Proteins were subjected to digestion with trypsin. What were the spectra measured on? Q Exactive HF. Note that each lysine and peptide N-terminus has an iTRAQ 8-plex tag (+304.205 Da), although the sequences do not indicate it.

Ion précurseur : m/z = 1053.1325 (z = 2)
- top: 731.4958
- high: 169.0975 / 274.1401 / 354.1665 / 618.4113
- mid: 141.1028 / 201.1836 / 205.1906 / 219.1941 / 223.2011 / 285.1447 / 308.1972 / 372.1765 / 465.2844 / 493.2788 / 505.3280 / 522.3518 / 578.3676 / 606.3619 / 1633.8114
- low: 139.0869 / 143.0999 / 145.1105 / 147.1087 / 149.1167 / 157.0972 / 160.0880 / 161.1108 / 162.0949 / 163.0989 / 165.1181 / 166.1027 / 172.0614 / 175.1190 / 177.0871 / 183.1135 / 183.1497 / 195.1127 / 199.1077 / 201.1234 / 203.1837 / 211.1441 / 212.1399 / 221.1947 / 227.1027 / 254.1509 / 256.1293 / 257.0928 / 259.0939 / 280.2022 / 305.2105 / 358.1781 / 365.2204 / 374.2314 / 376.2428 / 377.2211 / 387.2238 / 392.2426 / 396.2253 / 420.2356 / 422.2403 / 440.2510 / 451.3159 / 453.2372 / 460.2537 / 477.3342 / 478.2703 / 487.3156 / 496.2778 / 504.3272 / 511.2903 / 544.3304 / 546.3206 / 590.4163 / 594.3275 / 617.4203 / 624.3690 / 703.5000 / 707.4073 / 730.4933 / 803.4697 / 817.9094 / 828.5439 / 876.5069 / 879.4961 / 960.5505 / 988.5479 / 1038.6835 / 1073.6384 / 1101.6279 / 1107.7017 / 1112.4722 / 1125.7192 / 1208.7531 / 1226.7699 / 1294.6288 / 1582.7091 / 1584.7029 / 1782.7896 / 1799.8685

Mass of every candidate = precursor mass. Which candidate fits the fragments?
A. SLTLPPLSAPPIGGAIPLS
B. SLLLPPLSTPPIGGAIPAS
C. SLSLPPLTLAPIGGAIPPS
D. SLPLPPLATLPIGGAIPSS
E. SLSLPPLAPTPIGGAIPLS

B
How many b and y ions does each candidate match? 2 for A, 12 for B, 4 for C, 2 for D and 2 for E.

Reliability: 0.99
Matched peaks: 177.0871 y2, 256.1293 y3-H2O, 274.1401 y3, 305.2105 intact tag, 308.1972 int LPP, 365.2204 int PPIG, 387.2238 y4, 392.2426 b1, 396.2253 int PIGGA, 422.2403 int PPIGG, 440.2510 y5-H2O, 477.3342 a2, 487.3156 b2-H2O, 493.2788 int PPIGGA, 496.2778 int PPLST, 505.3280 b2, 590.4163 a3, 618.4113 b3, 703.5000 a4, 731.4958 b4, 828.5439 b5, 879.4961 y10, 1038.6835 b7, 1107.7017 b8-H2O, 1125.7192 b8, 1208.7531 b9-H2O, 1226.7699 b9